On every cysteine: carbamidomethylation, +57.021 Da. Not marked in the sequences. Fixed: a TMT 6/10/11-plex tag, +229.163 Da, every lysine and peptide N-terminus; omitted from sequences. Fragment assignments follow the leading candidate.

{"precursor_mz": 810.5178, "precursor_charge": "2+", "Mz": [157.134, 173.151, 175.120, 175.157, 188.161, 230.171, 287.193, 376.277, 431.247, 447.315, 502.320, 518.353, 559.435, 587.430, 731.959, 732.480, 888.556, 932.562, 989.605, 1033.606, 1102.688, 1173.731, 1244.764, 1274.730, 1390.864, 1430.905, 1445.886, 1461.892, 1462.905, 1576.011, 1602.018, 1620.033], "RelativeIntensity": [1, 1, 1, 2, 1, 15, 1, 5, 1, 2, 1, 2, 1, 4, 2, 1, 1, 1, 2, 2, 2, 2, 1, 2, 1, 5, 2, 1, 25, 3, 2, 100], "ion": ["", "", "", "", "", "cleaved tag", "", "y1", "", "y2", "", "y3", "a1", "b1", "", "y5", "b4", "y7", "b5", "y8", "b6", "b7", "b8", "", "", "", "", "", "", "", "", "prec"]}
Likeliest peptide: KTAETIAAK
Posterior probability: 0.90
Not ruled out: -
Molecular formula: C64[13C]12H133N14[15N]3O20 | Calculated mass: 1619.0226 Da | Bond coverage: 7 of 8 | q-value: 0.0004 | Species: Cupriavidus necator | Order not fixed by the main ion series: A3-E4

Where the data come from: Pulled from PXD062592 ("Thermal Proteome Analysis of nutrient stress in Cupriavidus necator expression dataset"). Sampled organism(s): Cupriavidus necator H16. The study examines how Cupriavidus necator H16 responds to nitrogen limitation, which induces PHA bioplastic production. Cells were grown 48 h in minimal gluconate medium with full or limited ammonium. They were compared by expression proteomics and by TMT-labelled thermal proteome profiling of intact cells across a heat gradient. Recorded for this sample: strain: H16; material: cells. The protein sample was treated with trypsin for digestion. Recorded on Q Exactive. Processing: isotope clusters collapsed and converted to charge 1; other peaks left as measured.